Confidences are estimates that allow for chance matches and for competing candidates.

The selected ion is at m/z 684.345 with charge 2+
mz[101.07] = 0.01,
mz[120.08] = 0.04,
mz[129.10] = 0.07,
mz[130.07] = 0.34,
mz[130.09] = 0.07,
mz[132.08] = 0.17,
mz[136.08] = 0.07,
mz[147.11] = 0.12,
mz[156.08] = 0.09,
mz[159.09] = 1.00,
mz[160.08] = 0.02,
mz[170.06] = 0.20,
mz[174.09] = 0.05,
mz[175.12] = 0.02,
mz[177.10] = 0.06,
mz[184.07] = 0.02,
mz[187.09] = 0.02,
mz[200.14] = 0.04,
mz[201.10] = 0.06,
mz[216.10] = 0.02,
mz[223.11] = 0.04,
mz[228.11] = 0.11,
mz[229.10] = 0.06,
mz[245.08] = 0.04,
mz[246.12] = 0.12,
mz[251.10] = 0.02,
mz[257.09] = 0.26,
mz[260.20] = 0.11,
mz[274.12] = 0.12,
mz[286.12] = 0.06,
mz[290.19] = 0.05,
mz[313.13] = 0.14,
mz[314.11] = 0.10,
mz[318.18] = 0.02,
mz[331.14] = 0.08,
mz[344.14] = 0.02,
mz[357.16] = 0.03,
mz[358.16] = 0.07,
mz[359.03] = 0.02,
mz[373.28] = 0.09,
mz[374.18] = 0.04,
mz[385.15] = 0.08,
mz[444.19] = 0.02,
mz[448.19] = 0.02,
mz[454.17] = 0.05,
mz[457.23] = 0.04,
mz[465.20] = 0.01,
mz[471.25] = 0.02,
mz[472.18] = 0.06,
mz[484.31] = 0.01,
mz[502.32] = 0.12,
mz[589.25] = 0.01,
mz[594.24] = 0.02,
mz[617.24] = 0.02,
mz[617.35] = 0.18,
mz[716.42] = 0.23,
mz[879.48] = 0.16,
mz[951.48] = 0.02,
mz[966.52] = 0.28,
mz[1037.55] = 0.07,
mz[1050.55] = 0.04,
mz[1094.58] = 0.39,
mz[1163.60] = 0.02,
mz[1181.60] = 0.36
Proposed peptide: WSGASYVDELLK (prob. 0.99)
Monoisotopic mass: 1366.6769 Da
Neutral mass: 1366.675 Da
Identified fragments:
mz[101.07] = 0.01 (unknown),
mz[120.08] = 0.04 (unknown),
mz[129.10] = 0.07 (y1-H2O),
mz[130.07] = 0.34 (unknown),
mz[130.09] = 0.07 (y1-NH3),
mz[132.08] = 0.17 (unknown),
mz[136.08] = 0.07 (imm Y),
mz[147.11] = 0.12 (y1),
mz[156.08] = 0.09 (unknown),
mz[159.09] = 1.00 (imm W),
mz[160.08] = 0.02 (unknown),
mz[170.06] = 0.20 (unknown),
mz[174.09] = 0.05 (unknown),
mz[175.12] = 0.02 (unknown),
mz[177.10] = 0.06 (unknown),
mz[184.07] = 0.02 (unknown),
mz[187.09] = 0.02 (unknown),
mz[200.14] = 0.04 (unknown),
mz[201.10] = 0.06 (unknown),
mz[216.10] = 0.02 (int(SGA)),
mz[223.11] = 0.04 (int(SY-CO)),
mz[228.11] = 0.11 (unknown),
mz[229.10] = 0.06 (unknown),
mz[245.08] = 0.04 (int(DE)),
mz[246.12] = 0.12 (a2),
mz[251.10] = 0.02 (int(SY)),
mz[257.09] = 0.26 (unknown),
mz[260.20] = 0.11 (y2),
mz[274.12] = 0.12 (b2),
mz[286.12] = 0.06 (unknown),
mz[290.19] = 0.05 (unknown),
mz[313.13] = 0.14 (b3-H2O),
mz[314.11] = 0.10 (unknown),
mz[318.18] = 0.02 (unknown),
mz[331.14] = 0.08 (b3),
mz[344.14] = 0.02 (int(VDE)),
mz[357.16] = 0.03 (unknown),
mz[358.16] = 0.07 (int(DEL)),
mz[359.03] = 0.02 (unknown),
mz[373.28] = 0.09 (y3),
mz[374.18] = 0.04 (unknown),
mz[385.15] = 0.08 (unknown),
mz[444.19] = 0.02 (unknown),
mz[448.19] = 0.02 (unknown),
mz[454.17] = 0.05 (unknown),
mz[457.23] = 0.04 (int(VDEL)),
mz[465.20] = 0.01 (int(SYVD)),
mz[471.25] = 0.02 (int(DELL)),
mz[472.18] = 0.06 (unknown),
mz[484.31] = 0.01 (y4-H2O),
mz[502.32] = 0.12 (y4),
mz[589.25] = 0.01 (unknown),
mz[594.24] = 0.02 (unknown),
mz[617.24] = 0.02 (unknown),
mz[617.35] = 0.18 (y5),
mz[716.42] = 0.23 (y6),
mz[879.48] = 0.16 (y7),
mz[951.48] = 0.02 (unknown),
mz[966.52] = 0.28 (y8),
mz[1037.55] = 0.07 (y9),
mz[1050.55] = 0.04 (unknown),
mz[1094.58] = 0.39 (y10),
mz[1163.60] = 0.02 (y11-H2O),
mz[1181.60] = 0.36 (y11)

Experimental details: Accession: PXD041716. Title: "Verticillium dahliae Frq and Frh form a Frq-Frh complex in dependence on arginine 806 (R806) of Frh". The origin of the sample is Verticillium dahliae JR2. Sample conditions: strain: JR2; material: mycelium; medium: simulated xylem medium; time: 2 days; extract: GFP pull-down eluate. Protease used: trypsin. Instrument: Q Exactive HF. Where isotope peaks gave a fragment's charge, it was converted to its singly charged m/z.